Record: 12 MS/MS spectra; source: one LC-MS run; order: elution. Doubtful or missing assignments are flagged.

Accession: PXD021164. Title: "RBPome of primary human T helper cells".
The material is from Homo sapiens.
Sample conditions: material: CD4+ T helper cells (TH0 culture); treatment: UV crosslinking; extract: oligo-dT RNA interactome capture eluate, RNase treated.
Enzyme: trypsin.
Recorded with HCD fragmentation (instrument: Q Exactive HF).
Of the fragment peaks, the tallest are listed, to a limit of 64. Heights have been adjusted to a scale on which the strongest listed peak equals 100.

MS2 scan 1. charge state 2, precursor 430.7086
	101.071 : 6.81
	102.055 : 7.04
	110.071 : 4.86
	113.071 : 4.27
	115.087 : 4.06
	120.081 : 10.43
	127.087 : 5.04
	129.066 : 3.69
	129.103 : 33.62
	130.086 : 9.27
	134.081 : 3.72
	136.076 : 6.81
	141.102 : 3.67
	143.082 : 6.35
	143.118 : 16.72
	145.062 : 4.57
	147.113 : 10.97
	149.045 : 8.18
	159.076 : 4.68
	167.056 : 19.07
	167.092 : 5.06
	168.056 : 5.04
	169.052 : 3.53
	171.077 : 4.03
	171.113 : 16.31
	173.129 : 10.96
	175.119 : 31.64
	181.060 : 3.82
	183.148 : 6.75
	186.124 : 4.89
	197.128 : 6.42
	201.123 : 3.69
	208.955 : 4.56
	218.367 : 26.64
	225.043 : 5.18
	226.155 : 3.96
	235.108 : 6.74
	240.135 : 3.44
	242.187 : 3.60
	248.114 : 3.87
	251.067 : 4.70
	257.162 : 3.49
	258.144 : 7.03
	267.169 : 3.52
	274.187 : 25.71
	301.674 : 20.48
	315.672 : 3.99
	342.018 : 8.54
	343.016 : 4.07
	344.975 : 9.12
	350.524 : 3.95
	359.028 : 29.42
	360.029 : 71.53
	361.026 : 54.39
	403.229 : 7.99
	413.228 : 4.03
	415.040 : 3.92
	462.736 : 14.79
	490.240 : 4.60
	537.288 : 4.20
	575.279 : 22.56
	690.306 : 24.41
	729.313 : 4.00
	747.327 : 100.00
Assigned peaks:
ion	m/z
y1 +R	175.12
y2 +V	274.19
y3 +E	403.23
y4 +D[Carbamidomethyl]	575.28
y5 +D	690.31
y6 +G	747.33
b2 +LG	171.11
y2-17	257.16
y6-18	729.31
a2	143.12
a3	258.14
immonium E	102.06
Putative peptide: LGDD[Carbamidomethyl]EVR
How sure: moderate

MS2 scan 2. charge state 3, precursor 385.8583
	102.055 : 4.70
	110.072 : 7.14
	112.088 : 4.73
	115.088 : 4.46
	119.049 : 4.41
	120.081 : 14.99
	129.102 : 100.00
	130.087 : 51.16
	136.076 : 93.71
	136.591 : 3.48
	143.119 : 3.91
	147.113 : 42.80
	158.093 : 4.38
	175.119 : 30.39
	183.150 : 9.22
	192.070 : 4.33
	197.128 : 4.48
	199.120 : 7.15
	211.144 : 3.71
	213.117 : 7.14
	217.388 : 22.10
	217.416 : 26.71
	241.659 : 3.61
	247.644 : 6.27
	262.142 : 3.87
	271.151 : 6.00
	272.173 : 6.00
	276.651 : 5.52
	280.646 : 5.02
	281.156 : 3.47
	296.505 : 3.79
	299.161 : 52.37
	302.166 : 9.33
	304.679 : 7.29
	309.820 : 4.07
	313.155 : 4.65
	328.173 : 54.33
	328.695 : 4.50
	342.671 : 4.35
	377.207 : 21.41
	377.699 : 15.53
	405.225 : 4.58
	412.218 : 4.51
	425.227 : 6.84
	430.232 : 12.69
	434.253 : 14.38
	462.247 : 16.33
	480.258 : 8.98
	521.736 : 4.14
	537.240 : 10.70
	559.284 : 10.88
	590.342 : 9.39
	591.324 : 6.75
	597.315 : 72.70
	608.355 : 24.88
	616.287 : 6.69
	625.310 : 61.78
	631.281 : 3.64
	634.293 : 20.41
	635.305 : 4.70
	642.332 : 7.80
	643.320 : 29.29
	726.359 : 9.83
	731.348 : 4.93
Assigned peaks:
ion	m/z
y1 +R	175.12
y4 +SW[Dioxidation]G	537.24
y5 +P	634.29
y6 +P	731.35
b2 +NR	271.15
b3 +G	328.17
b4 +P	425.23
b4(2+)	213.12
y1-17	158.09
y5-18	616.29
immonium R-17	112.09
Putative peptide: NRGPPPSW[Dioxidation]GR
How sure: weak

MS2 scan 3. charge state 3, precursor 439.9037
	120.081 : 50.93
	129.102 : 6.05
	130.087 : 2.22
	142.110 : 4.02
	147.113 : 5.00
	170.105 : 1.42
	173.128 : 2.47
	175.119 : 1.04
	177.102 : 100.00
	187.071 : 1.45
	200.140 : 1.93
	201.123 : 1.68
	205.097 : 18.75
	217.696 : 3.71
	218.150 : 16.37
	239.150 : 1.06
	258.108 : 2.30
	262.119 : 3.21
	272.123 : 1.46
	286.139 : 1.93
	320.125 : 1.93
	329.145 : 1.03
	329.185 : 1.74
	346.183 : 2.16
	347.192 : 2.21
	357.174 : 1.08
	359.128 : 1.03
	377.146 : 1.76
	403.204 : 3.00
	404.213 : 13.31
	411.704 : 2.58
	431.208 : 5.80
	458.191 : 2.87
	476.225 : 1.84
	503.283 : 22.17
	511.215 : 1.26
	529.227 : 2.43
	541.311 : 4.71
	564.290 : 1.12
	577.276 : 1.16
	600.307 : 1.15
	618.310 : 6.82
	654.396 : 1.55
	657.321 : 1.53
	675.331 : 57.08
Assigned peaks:
ion	m/z
y1 +R	175.12
y4 +GM[Oxidation]P	476.23
y5 +T	577.28
b4	541.31
b5 +L	654.40
y6-64	600.31
b2-17	239.15
b2-17(2+)	120.08
Putative peptide: VRVE[Carbamidomethyl]LSTGM[Oxidation]PR
How sure: very weak

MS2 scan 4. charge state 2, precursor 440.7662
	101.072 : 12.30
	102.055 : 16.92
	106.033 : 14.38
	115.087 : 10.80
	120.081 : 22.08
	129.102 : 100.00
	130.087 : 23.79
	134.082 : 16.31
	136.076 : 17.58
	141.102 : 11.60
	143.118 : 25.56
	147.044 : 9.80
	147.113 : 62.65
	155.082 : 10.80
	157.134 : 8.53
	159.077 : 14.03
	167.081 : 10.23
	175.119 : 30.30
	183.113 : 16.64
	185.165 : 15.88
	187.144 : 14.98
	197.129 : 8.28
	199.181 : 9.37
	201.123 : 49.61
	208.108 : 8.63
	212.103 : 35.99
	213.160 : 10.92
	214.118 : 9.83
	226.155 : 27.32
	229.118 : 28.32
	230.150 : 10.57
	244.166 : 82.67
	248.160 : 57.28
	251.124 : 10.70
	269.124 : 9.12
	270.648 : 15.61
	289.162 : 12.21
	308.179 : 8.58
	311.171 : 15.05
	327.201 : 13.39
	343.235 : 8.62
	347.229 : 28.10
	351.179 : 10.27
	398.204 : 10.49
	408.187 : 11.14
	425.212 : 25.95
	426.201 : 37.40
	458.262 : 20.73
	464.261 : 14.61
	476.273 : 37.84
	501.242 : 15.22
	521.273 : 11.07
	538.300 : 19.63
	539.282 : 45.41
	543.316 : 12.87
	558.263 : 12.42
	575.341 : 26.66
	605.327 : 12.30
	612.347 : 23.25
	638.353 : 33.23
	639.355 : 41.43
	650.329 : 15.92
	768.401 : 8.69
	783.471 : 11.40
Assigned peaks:
ion	m/z
y1 +K	147.11
y2 +P	244.17
y3 +V	343.24
y7	783.47
b2 +PN	212.10
b3 +V	311.17
b4 +N	425.21
b5 +I	538.30
y1-18	129.10
y1-17	130.09
y2-18	226.16
b4-17	408.19
b5-17	521.27
internal VNI	327.20
Putative peptide: PNVNIVPK
How sure: very strong

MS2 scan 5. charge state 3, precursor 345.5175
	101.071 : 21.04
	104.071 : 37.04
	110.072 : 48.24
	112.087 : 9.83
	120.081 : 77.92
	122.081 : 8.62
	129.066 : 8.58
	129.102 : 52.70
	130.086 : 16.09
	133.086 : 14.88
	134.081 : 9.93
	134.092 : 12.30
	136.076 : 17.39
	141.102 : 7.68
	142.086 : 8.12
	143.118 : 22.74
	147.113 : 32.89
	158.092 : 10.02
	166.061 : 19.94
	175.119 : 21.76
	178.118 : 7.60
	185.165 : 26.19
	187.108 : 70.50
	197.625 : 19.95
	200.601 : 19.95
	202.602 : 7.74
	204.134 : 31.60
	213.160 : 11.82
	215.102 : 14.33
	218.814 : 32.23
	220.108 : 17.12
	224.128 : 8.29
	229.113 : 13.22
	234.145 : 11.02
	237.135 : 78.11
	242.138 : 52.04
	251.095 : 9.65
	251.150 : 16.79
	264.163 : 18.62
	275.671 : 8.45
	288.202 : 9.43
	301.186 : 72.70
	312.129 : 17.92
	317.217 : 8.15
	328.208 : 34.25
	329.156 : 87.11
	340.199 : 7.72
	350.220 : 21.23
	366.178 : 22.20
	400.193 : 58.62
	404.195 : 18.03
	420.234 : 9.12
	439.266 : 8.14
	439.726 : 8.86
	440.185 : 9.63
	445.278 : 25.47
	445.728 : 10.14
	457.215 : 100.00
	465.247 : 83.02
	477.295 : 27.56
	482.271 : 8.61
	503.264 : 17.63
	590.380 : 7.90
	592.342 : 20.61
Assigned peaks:
ion	m/z
y1 +R	175.12
y3 +D[Dehydrated]G	329.16
y4 +A	400.19
y4(2+)	200.60
y5 +G	457.22
y5(2+)	229.11
b2 +VH	237.14
b3 +I	350.22
b4 +D	465.25
y1-17	158.09
y3-17	312.13
y5-17	440.19
y5-18(2+)	220.11
internal HID	366.18
immonium H	110.07
immonium R-17	112.09
Putative peptide: VHIDIGAD[Dehydrated]GR
How sure: strong

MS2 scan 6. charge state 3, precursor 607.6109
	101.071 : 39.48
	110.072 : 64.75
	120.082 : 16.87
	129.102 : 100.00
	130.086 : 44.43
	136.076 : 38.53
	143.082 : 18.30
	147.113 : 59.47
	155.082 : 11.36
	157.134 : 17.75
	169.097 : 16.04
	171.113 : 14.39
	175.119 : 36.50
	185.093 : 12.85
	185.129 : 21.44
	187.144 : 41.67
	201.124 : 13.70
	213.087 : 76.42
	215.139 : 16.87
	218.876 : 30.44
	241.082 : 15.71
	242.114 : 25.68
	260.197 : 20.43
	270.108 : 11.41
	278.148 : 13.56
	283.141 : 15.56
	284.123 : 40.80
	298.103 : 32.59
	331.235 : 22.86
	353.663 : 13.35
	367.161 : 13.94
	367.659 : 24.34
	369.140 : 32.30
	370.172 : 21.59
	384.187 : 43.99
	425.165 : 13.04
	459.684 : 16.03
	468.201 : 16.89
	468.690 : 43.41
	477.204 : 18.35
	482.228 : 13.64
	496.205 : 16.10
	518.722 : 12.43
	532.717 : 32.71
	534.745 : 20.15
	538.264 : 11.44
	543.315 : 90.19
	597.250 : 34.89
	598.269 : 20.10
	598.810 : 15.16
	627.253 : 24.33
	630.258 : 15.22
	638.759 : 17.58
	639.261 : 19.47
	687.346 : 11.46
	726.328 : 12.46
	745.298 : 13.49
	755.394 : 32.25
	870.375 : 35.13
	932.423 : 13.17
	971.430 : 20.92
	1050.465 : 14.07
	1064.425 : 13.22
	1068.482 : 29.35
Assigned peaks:
ion	m/z
y1 +R	175.12
y4 +C[Carbamidomethyl]YE	627.25
y5 +V	726.33
y7 +GS	870.38
y8 +T	971.43
y9 +P	1068.48
y9(2+)	534.75
b2 +[Carbamidomethyl]-SP	242.11
b4 +AA	384.19
b6 +PG	538.26
y9-18	1050.47
immonium Q	101.07
immonium Y	136.08
Putative peptide: [Carbamidomethyl]-SPAAPGQSPTGSVC[Carbamidomethyl]YER
How sure: moderate

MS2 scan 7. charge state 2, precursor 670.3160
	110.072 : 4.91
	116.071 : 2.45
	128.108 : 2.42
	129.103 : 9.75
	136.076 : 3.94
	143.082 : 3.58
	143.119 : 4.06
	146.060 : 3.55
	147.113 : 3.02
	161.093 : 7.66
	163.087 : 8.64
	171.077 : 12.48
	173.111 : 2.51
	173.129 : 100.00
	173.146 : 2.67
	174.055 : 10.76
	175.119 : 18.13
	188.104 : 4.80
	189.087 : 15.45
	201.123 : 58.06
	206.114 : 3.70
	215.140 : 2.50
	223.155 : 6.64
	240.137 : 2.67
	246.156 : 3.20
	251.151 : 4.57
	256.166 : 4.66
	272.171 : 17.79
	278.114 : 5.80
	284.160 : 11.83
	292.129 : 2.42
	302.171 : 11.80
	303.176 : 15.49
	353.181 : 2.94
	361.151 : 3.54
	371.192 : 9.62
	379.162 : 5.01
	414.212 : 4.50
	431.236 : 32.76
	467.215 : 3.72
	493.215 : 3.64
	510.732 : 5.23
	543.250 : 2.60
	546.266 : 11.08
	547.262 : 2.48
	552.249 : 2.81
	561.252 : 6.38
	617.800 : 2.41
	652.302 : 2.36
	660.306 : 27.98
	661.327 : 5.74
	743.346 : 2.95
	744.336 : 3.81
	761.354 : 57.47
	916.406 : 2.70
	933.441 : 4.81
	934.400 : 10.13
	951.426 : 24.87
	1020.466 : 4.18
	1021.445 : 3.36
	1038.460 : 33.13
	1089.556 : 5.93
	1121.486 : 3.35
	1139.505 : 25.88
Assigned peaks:
ion	m/z
y1 +R	175.12
y2 +A	246.16
y3 +G	303.18
y4 +Q	431.24
y5 +D	546.27
y6 +N	660.31
y7 +T	761.35
y8 +W[Trp->Kynurenin]	951.43
y9 +S	1038.46
y10 +T	1139.51
b2 +SL	201.12
b3 +T	302.17
y4-17	414.21
y7-18	743.35
y8-17	934.40
y8-18(2+)	467.22
y9-18(2+)	510.73
y10-18(2+)	561.25
y11-18(2+)	617.80
b3-18	284.16
b4-18	371.19
a2	173.13
internal TS-28	161.09
internal TS-18	171.08
internal TS	189.09
internal LT	215.14
internal SW[Trp->Kynurenin]	278.11
internal W[Trp->Kynurenin]T	292.13
internal TSW[Trp->Kynurenin]-18	361.15
internal TSW[Trp->Kynurenin]	379.16
Putative peptide: SLTSW[Trp->Kynurenin]TNDQGAR
How sure: strong

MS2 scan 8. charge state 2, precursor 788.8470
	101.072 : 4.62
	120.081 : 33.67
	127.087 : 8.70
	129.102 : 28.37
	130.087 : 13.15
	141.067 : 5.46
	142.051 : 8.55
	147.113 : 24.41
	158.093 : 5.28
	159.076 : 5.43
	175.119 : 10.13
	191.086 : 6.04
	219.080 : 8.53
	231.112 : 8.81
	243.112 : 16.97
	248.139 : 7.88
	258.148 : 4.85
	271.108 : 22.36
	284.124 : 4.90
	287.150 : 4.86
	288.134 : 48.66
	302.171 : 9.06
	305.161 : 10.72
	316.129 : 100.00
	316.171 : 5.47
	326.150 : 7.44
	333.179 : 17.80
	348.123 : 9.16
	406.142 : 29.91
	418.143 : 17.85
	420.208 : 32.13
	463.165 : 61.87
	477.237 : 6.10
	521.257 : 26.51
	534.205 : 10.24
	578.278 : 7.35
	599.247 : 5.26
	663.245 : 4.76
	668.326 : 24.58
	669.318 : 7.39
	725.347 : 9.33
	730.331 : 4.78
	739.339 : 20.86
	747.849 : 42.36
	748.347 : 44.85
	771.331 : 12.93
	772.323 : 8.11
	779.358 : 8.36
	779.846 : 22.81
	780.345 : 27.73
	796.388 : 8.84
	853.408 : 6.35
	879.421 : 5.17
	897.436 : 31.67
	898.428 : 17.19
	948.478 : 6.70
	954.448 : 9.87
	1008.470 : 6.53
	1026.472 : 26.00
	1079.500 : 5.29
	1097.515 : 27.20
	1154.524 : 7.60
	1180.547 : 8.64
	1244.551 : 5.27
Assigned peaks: no assignments
Putative peptide: unassigned

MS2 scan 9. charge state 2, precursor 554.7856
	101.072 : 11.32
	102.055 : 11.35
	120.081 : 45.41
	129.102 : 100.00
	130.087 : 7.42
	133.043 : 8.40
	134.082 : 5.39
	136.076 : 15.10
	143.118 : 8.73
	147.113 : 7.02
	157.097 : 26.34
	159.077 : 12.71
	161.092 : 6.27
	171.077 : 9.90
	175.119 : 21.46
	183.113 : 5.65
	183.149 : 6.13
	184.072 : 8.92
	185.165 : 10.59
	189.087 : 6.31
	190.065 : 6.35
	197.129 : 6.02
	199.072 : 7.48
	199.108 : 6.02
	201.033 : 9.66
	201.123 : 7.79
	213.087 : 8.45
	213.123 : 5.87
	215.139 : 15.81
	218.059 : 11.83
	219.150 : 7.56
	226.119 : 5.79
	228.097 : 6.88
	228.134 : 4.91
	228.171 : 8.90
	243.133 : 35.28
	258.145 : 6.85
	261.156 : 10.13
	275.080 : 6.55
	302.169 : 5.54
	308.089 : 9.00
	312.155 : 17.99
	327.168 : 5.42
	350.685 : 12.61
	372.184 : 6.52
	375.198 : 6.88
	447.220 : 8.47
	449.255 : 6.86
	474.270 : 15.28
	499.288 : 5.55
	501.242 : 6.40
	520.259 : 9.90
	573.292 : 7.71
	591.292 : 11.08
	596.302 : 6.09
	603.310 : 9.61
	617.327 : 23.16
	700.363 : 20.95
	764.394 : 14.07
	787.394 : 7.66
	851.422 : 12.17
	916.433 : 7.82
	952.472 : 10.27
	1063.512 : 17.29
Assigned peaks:
ion	m/z
y1 +K	147.11
y2 +N	261.16
y3 +E[Carbamidomethyl]	447.22
y5 +GL	617.33
y6 +F	764.39
y7 +S	851.42
y8 +T	952.47
b2 +GV	157.10
b3 +T	258.15
y1-17	130.09
b4-18	327.17
a2	129.10
immonium F	120.08
Putative peptide: GVTSFGLE[Carbamidomethyl]NK
How sure: strong

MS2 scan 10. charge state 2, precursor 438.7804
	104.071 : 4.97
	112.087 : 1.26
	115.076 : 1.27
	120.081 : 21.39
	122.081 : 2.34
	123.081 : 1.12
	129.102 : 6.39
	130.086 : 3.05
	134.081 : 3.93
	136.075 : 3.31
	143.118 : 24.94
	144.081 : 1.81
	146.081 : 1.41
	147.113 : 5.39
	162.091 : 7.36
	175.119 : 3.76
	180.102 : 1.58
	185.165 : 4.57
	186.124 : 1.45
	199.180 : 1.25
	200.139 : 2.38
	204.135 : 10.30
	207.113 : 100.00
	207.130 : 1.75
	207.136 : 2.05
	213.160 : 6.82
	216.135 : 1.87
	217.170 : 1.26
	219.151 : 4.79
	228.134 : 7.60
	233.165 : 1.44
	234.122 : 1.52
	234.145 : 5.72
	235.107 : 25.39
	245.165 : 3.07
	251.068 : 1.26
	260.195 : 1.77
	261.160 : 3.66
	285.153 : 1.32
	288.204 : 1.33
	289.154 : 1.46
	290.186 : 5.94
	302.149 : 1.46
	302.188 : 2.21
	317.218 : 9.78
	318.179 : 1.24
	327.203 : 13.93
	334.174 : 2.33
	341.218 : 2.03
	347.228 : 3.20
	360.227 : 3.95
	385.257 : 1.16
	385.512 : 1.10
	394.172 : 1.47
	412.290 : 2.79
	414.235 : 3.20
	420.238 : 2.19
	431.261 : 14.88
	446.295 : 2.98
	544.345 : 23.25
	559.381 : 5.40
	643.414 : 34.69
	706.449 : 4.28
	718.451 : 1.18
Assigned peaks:
ion	m/z
y1 +K	147.11
y2 +S	234.15
y3 +I	347.23
y4 +V	446.30
y5 +L	559.38
y6 +F	706.45
b2 +[Carbamidomethyl]-IF	318.18
b3 +L	431.26
b5 +VI	643.41
y1-18	129.10
y1-17	130.09
y2-18	216.14
a1	143.12
a2	290.19
internal FLV	360.23
immonium F	120.08
Putative peptide: [Carbamidomethyl]-IFLVISK
How sure: strong

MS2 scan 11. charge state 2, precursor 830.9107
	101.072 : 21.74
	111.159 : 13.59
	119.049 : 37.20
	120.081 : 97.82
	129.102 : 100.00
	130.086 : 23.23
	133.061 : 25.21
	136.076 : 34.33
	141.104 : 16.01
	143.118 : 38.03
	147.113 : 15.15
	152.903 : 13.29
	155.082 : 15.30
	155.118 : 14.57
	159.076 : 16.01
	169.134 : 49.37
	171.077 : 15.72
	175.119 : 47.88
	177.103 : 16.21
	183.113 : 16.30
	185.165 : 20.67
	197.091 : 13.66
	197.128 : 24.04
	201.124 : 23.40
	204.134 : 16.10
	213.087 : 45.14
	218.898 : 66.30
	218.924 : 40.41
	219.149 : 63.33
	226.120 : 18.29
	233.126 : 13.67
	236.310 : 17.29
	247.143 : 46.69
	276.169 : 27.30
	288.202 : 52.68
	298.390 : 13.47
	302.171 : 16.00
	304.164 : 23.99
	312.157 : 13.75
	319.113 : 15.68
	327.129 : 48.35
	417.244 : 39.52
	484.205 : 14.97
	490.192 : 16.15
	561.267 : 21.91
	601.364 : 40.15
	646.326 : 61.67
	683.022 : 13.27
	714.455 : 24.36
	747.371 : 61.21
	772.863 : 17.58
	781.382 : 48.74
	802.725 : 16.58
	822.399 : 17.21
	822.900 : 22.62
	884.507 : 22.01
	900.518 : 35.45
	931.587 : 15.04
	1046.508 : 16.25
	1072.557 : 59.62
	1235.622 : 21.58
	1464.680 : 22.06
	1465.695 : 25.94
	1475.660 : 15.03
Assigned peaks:
ion	m/z
y1 +R	175.12
y2 +L	288.20
y3 +E	417.24
y5 +AI	601.36
y6 +I	714.46
y7 +E[Carbamidomethyl]	900.52
y9 +GD	1072.56
y10 +Y	1235.62
y12 +DN	1464.68
y13(2+) +P	781.38
b2 +VP	197.13
b3 +D	312.16
y13-17(2+)	772.86
a2	169.13
precursor-17(2+)	822.40
internal PDN	327.13
internal PDNY	490.19
immonium Y	136.08
precursor-17(2+) M+1	822.90
y12 M+1	1465.70
Putative peptide: VPDNYGDE[Carbamidomethyl]IAIELR
How sure: moderate

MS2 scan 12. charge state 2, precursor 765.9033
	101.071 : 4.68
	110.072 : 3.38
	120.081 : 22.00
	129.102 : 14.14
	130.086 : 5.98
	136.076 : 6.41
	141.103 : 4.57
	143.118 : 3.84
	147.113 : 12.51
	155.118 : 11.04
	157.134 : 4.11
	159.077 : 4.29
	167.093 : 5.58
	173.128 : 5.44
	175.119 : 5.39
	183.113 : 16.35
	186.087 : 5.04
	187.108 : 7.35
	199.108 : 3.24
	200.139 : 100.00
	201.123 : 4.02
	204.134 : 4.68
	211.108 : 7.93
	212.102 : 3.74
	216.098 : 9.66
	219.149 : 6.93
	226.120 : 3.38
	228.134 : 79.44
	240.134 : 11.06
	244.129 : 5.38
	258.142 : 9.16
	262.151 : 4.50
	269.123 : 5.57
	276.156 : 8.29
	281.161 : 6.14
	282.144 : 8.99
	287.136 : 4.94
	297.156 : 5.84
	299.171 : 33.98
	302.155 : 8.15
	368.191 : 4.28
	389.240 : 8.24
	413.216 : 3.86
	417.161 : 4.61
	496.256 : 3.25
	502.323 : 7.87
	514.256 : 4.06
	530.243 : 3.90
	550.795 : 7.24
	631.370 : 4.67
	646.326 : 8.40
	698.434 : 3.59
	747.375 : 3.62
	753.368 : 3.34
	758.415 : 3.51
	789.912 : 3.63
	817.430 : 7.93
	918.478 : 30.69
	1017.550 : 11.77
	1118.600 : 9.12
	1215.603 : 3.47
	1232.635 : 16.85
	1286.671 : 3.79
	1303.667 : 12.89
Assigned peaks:
ion	m/z
y1 +K	147.11
y2 +E	276.16
y3 +L	389.24
y4 +I	502.32
y5 +E	631.37
y6 +E[Carbamidomethyl]	817.43
y7 +T	918.48
y8 +V	1017.55
y9 +T	1118.60
y10 +N	1232.64
y11 +A	1303.67
b2 +NL	228.13
b3 +A	299.17
b4 +N	413.22
b5 +T	514.26
y1-18	129.10
y1-17	130.09
y2-18	258.14
y9-18(2+)	550.80
y10-17	1215.60
b2-17	211.11
b3-18	281.16
b3-17	282.14
b5-18	496.26
a2	200.14
internal TV-28	173.13
internal TV-18	183.11
internal AN	186.09
internal TV	201.12
internal NT	216.10
internal ANT-18	269.12
internal ANT	287.14
internal TE[Carbamidomethyl]E	417.16
internal TE[Carbamidomethyl]EI	530.24
Putative peptide: NLANTVTE[Carbamidomethyl]EILEK
How sure: moderate
Alternatives: NLANTVTEE[Carbamidomethyl]ILEK (very weak)
The peaks do not settle the modification site.